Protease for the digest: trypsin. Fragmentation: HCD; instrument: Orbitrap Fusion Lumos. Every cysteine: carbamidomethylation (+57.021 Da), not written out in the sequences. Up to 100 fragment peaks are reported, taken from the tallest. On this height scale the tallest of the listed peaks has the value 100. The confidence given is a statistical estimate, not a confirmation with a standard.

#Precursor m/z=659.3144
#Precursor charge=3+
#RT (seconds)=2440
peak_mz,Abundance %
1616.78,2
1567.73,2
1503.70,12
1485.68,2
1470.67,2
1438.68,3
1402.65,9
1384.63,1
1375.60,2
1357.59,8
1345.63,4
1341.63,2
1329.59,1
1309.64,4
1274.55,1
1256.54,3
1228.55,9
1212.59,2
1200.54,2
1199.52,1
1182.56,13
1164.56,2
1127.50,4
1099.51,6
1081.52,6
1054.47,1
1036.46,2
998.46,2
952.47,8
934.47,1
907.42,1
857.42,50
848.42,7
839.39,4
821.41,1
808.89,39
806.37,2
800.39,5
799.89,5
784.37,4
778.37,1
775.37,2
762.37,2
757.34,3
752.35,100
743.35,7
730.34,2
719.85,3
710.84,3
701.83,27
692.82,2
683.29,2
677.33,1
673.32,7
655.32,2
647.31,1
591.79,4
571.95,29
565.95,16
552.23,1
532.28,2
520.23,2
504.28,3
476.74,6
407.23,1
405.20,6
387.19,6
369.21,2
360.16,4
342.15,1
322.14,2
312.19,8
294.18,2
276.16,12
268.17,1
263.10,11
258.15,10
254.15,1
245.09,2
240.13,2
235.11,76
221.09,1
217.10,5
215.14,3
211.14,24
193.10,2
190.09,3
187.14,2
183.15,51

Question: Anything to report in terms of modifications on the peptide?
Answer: No modification to report.

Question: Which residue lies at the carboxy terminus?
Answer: Lysine, written K.

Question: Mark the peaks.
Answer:
| m/z | ion |
|---|---|
| 276.16 | y2 |
| 405.20 | y3 |
| 520.23 | y4 |
| 683.29 | y5 |
| 342.15 | y5²⁺ |
| 839.39 | y6 |
| 952.47 | y7 |
| 476.74 | y7²⁺ |
| 1081.52 | y8 |
| 1182.56 | y9 |
| 591.79 | y9²⁺ |
| 1345.63 | y10 |
| 673.32 | y10²⁺ |
| 1402.65 | y11 |
| 701.83 | y11²⁺ |
| 1503.70 | y12 |
| 752.35 | y12²⁺ |
| 1616.78 | y13 |
| 808.89 | y13²⁺ |
| 857.42 | y14²⁺ |
| 571.95 | y14³⁺ |
| 263.10 | b2 |
| 360.16 | b3 |
| 258.15 | y2-H2O |
| 387.19 | y3-H2O |
| 934.47 | y7-H2O |
| 1164.56 | y9-H2O |
| 1384.63 | y11-H2O |
| 692.82 | y11-H2O²⁺ |
| 1485.68 | y12-H2O |
| 743.35 | y12-H2O²⁺ |
| 799.89 | y13-H2O²⁺ |
| 848.42 | y14-H2O²⁺ |
| 245.09 | b2-H2O |
| 719.85 | b12-H2O²⁺ |
| 235.11 | a2 |
| 183.15 | int. PL-CO |
| 187.14 | int. LT-CO |
| 193.10 | int. GY-CO |
| 211.14 | int. PL |
| 215.14 | int. LT |
| 221.09 | int. GY |
| 294.18 | int. PLT-H2O |
| 312.19 | int. PLT |
| 322.14 | int. TGY |
| 369.21 | int. PLTG |
| 532.28 | int. PLTGY |
| 800.39 | y13-H2O²⁺+i |

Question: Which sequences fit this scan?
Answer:
1. DFPLTGYTEIRYDEEK: 99%